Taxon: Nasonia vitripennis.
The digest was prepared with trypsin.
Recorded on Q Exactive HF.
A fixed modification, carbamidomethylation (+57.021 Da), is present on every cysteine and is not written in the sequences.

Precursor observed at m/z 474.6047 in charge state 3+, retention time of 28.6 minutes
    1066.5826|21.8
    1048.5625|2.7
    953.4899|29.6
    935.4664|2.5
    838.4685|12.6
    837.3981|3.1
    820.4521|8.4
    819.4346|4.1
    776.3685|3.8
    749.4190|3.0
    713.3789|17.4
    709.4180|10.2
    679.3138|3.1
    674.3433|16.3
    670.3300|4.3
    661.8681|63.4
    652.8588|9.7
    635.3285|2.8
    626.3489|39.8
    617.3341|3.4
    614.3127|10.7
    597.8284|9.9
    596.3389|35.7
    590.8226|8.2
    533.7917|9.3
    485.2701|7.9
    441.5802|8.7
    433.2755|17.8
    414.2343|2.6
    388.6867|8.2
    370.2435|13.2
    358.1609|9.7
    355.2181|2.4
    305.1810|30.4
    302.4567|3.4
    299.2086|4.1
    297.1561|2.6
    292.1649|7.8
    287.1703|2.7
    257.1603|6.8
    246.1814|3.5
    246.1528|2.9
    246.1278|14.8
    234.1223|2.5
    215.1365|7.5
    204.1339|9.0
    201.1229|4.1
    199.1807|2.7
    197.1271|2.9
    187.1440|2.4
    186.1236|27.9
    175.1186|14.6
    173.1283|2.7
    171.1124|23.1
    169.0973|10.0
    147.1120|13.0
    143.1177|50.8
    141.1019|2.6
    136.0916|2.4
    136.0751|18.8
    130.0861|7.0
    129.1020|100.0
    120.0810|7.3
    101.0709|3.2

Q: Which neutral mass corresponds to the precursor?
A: Take the m/z, subtract 1.00728, multiply what remains by 3, and you get 1420.792 Da.

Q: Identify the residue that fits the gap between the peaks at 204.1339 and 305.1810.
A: A residue mass of 101.0477, that of threonine (T), matches the observed gap of 101.0471.

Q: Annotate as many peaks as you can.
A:
mz,ion
147.1120,y1 +K
204.1339,y2 +G
305.1810,y3 +T
433.2755,y4 +K
596.3389,y5 +Y
709.4180,y6 +I
355.2181,y6(2+)
838.4685,y7 +E
953.4899,y8 +D
1066.5826,y9 +L
533.7917,y9(2+)
626.3489,y11(2+) +GK
661.8681,y12(2+) +A
441.5802,y12(3+)
171.1124,b2 +VA
713.3789,b7
129.1020,y1-18
130.0861,y1-17
186.1236,y2-18
287.1703,y3-18
820.4521,y7-18
1048.5625,y9-18
652.8588,y12-18(2+)
143.1177,a2
257.1603,internal AGK
292.1649,internal YK
299.2086,internal GKL
358.1609,internal LDE
370.2435,internal AGKL
414.2343,internal GKLD
136.0751,Y immonium

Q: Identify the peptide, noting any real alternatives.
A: VAGKLDEIYKTGK
Match confidence: confident